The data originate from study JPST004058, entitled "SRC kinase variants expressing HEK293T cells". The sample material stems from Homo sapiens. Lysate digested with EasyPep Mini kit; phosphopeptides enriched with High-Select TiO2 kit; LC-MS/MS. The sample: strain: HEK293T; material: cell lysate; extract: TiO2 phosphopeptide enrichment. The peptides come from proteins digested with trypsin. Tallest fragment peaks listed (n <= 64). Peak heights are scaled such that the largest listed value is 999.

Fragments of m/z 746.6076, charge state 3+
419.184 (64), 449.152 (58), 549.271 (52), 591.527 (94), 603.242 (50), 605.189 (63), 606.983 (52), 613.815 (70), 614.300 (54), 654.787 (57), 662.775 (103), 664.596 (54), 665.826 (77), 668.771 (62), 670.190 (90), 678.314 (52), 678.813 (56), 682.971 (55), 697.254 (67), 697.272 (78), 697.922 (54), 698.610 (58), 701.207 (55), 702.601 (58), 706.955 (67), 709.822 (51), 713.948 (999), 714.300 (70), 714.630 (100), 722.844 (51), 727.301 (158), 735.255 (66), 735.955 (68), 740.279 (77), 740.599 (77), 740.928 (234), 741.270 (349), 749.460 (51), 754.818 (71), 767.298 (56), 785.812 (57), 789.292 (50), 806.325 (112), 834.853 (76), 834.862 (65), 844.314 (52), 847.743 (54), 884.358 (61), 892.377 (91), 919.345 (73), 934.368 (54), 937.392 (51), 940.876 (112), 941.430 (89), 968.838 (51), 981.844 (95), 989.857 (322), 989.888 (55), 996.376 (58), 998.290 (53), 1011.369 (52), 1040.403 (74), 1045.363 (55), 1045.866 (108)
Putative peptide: MQNT[Phospho]DDEERPQLS[Phospho]DDER
Match confidence: 99%
PTMs: phosphorylation on T4 and phosphorylation on S13 | Molecular formula: C80H130N26O43P2S | Error: +1.3 ppm | Matched intensity: 45% | Bond coverage: 6 of 16 | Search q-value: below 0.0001 | Protein: RNA polymerase-associated protein LEO1 (LEO1, Q8WVC0) | Residues: 185-201 | Organism: Homo sapiens | Measured neutral mass: 2236.801 Da
Fragment annotation:
419.184 64 y3
449.152 58 unassigned
549.271 52 y9-H3PO4++
591.527 94 unassigned
603.242 50 y5-H3PO4
605.189 63 unassigned
606.983 52 unassigned
613.815 70 unassigned
614.300 54 unassigned
654.787 57 unassigned
662.775 103 y10++
664.596 54 unassigned
665.826 77 unassigned
668.771 62 unassigned
670.190 90 b5
678.314 52 y11-H3PO4++
678.813 56 y11-H3PO4++ iso1
682.971 55 unassigned
697.254 67 unassigned
697.272 78 unassigned
697.922 54 unassigned
698.610 58 unassigned
701.207 55 y5
702.601 58 unassigned
706.955 67 unassigned
709.822 51 unassigned
713.948 999 prec-H3PO4+++
714.300 70 unassigned
714.630 100 unassigned
722.844 51 unassigned
727.301 158 y11++
735.255 66 unassigned
735.955 68 unassigned
740.279 77 unassigned
740.599 77 prec-H2O+++
740.928 234 prec-NH3+++
741.270 349 unassigned
749.460 51 unassigned
754.818 71 unassigned
767.298 56 unassigned
785.812 57 unassigned
789.292 50 unassigned
806.325 112 unassigned
834.853 76 unassigned
834.862 65 unassigned
844.314 52 unassigned
847.743 54 unassigned
884.358 61 unassigned
892.377 91 unassigned
919.345 73 unassigned
934.368 54 unassigned
937.392 51 unassigned
940.876 112 y15-H3PO4++
941.430 89 y8-H3PO4
968.838 51 unassigned
981.844 95 unassigned
989.857 322 y15++
989.888 55 unassigned
996.376 58 unassigned
998.290 53 unassigned
1011.369 52 unassigned
1040.403 74 unassigned
1045.363 55 y16-NH3++
1045.866 108 y16-NH3++ iso1